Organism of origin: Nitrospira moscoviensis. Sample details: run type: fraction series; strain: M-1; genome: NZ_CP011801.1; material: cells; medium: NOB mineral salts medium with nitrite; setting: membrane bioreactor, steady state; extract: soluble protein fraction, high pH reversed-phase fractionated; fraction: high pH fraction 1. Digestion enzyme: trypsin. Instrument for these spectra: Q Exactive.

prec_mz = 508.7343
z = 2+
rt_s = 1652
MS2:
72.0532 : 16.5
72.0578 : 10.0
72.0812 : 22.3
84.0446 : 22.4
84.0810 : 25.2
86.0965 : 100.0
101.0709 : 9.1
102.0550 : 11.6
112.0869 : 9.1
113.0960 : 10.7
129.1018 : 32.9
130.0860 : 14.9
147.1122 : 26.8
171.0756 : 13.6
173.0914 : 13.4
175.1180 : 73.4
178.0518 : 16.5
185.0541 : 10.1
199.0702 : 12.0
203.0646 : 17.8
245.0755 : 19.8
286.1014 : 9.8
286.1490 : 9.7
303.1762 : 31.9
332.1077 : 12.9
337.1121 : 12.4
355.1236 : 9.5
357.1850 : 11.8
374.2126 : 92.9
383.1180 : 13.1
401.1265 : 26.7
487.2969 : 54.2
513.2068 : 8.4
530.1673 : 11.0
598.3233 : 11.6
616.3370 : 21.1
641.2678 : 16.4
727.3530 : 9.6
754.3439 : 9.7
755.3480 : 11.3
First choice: (pyro)-QSSDELAQR
Confidence: near certain, 99%
Not ruled out: none found
Molecular formula: C40H65N13O18; Calculated monoisotopic mass: 1015.4571 Da; Share of listed intensity explained: 69%; Bonds covered: 7 of 8; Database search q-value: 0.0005; Protein match: Putative Tol-Pal system protein YbgF (Modular protein) (NITMOv2_3694, A0A0K2GGL8); Position in protein: 55-63; Protein's organism: Nitrospira moscoviensis; Neutral mass: 1015.454 Da; Order not fixed by the main ion series: Q1-S2
Peak identities: 84.0446 -> a1; 86.0965 -> L/I immonium; 101.0709 -> Q immonium; 102.0550 -> E immonium; 112.0869 -> R-NH3 immonium; 171.0756 -> a2; 175.1180 -> y1; 185.0541 -> int SD-H2O; 199.0702 -> b2; 203.0646 -> int SD; 245.0755 -> int DE; 286.1014 -> b3; 286.1490 -> y2-NH3; 303.1762 -> y2; 332.1077 -> int SDE; 357.1850 -> y3-NH3; 374.2126 -> y3; 383.1180 -> b4-H2O; 401.1265 -> b4; 487.2969 -> y4; 530.1673 -> b5; 598.3233 -> y5-H2O; 616.3370 -> y5